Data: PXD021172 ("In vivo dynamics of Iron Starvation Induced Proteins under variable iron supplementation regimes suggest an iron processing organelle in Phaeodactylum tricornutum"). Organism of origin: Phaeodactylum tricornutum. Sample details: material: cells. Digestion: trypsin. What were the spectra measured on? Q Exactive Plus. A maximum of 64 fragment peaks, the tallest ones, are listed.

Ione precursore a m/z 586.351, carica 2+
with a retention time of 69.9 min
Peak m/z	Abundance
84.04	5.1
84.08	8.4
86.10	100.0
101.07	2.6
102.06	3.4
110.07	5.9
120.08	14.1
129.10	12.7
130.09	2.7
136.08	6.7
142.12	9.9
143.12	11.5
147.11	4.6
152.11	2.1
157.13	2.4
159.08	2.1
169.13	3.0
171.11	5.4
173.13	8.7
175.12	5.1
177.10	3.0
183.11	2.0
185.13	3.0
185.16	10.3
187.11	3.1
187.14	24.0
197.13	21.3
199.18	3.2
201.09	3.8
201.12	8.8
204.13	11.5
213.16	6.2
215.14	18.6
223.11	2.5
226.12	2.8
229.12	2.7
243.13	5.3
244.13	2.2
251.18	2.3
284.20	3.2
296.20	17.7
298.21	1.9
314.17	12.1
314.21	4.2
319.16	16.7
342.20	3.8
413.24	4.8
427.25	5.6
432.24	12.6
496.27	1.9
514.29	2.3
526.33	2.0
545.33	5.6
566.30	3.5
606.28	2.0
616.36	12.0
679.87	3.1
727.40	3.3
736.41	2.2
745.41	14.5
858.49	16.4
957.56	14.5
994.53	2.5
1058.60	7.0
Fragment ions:
84.04,imm E-H2O
84.08,imm K-NH3
86.10,imm L/I
102.06,imm E
129.10,y1-H2O
130.09,y1-NH3
147.11,y1
157.13,internal-AL-CO
173.13,internal-TV-CO
183.11,internal-TV-H2O
185.13,internal-AL
185.16,internal-VL-CO
187.14,a2
197.13,b2-H2O
201.09,internal-EA
201.12,internal-TV
213.16,internal-VL
215.14,b2
243.13,internal-LE
296.20,b3-H2O
298.21,internal-ALL
314.17,internal-LEA
314.21,b3
319.16,y2
342.20,internal-VLE
413.24,internal-VLEA
427.25,internal-LEAL
432.24,y3
545.33,y4
616.36,y5
727.40,y6-H2O
745.41,y6
858.49,y7
957.56,y8
1058.60,y9
Putative IDs:
1) ITVLEALLD[+57.0215]K (0.75)
Neutral mass: 1170.687 Da